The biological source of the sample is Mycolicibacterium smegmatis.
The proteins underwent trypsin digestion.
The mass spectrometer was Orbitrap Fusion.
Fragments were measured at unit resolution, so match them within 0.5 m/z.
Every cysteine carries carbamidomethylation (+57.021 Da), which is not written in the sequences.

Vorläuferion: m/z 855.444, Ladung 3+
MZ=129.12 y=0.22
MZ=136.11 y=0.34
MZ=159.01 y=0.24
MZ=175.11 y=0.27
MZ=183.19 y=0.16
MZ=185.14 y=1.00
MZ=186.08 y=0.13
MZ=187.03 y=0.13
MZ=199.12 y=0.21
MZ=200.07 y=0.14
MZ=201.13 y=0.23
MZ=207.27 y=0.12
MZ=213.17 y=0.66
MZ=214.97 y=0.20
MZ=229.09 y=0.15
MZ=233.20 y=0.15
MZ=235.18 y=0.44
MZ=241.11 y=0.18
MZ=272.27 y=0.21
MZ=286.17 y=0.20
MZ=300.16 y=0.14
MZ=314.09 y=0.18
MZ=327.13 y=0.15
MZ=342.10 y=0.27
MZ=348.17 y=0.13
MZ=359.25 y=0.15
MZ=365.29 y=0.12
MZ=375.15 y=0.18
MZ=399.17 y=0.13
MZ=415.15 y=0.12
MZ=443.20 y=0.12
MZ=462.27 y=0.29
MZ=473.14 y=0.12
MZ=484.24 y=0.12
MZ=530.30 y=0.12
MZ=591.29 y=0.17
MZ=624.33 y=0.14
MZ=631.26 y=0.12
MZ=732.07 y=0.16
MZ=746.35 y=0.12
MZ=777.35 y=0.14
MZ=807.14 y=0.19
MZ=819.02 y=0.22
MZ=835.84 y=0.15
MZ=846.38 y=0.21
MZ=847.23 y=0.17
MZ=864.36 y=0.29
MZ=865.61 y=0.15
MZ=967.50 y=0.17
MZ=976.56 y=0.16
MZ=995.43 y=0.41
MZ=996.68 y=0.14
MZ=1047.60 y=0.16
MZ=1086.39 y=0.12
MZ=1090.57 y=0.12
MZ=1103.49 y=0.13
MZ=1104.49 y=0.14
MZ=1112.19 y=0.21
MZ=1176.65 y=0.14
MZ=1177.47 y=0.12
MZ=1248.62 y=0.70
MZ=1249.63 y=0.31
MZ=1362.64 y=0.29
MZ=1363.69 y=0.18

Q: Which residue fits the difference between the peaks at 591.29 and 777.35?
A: Between the peaks lies a gap of 186.06, matching tryptophan (W), for which the residue mass is 186.08.

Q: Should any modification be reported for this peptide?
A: Modifications to report: none.

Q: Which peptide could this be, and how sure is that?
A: VLEETGLLPHLNPGVMSWSELSR - confident, 99%

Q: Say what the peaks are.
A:
175.11 y1
375.15 y3
591.29 y5
777.35 y6
864.36 y7
995.43 y8
1248.62 y11
1362.64 y12
807.14 y14 2+
1047.60 y19 2+
1112.19 y20 2+
1176.65 y21 2+
213.17 b2
342.10 b3
185.14 a2
443.20 a4
846.38 y7-H2O or y15-H2O 2+
159.01 imm. W
1249.63 y11 M+1
1363.69 y12 M+1

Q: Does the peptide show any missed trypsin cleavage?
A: No.

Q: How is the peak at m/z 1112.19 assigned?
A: That's y20 2+ at m/z 1112.19, in other words the last 20 residues (ETGLLPHLNPGVMSWSELSR), charge 2+.